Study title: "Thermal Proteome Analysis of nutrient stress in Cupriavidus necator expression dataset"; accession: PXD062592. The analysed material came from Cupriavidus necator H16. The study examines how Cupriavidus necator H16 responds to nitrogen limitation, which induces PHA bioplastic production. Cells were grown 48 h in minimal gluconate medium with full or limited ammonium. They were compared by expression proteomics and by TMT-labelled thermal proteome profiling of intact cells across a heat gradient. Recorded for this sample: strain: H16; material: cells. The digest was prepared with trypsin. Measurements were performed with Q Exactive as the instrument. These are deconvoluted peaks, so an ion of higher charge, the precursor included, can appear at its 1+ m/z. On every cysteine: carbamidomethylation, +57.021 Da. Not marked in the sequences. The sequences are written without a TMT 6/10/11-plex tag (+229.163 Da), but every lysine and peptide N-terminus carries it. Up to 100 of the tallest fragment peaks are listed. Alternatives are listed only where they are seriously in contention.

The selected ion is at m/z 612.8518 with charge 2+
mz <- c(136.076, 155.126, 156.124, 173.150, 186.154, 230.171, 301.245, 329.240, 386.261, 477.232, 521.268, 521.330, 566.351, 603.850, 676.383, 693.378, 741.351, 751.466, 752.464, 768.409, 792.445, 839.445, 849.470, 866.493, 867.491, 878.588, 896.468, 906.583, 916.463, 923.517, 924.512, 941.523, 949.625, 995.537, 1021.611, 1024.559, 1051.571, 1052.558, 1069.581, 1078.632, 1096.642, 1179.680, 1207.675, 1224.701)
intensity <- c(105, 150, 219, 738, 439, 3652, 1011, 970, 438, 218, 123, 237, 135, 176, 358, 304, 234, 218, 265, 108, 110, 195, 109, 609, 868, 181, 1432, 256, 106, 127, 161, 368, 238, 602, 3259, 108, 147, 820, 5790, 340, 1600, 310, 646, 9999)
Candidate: VGYKDGQ
Confidence: very strong, 99%
Molecular formula: C49[13C]8H91N11[15N]2O16 | Theoretical neutral mass: 1223.6916 Da | From protein: Polyribonucleotide nucleotidyltransferase (pnp, Q0KCT4) | Taxon: Cupriavidus necator
Assignments:
676.38 y4
839.45 y5
896.47 y6
329.24 b1
386.26 b2
906.58 b4
1021.61 b5
1078.63 b6
301.25 a1
521.33 a3
878.59 a4
603.85 precursor-H2O 2+
1224.70 precursor
693.38 int GYKD
136.08 Y immonium
230.17 cleaved tag